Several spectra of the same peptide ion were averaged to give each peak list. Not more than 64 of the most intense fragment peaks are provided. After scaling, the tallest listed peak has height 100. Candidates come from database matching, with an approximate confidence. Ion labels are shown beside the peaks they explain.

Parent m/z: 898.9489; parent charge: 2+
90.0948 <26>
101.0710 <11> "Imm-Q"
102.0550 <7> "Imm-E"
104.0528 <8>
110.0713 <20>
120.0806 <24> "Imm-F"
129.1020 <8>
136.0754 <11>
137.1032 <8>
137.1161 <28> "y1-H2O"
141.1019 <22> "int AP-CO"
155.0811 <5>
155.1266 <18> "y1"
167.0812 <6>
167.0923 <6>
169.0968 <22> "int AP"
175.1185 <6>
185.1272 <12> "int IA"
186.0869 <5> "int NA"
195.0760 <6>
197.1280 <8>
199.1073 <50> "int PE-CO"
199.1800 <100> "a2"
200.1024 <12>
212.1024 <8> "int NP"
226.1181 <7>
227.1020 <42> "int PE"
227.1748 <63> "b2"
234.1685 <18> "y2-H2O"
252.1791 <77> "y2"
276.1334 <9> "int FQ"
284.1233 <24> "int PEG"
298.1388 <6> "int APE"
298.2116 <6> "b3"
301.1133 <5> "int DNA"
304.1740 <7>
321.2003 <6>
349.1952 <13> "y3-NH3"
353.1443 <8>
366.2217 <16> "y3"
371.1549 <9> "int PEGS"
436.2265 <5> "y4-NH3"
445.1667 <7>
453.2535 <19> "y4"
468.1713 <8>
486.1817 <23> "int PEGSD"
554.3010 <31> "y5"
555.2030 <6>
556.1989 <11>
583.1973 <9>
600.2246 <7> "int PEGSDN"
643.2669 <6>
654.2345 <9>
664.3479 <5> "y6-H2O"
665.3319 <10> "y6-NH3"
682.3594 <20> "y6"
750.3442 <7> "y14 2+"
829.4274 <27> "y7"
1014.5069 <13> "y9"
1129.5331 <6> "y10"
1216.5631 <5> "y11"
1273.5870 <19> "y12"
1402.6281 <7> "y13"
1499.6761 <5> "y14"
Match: IIAPEGSDNAFQTSNPK[+8.0142]
Reliability: 0.99
Modified residues: a heavy SILAC label on K17; Chemical formula: C71[13C]6H121N19[15N]2O28; Calculated mass: 1795.8832 Da; Matched intensity: 79%; Protein: Glutamate synthase [NADPH] small chain (gltD, P09832); Residues: 422-438; Residues whose order the peaks leave open: N9-A10

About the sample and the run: Organism of origin: Escherichia coli. Method used for fragmentation: HCD.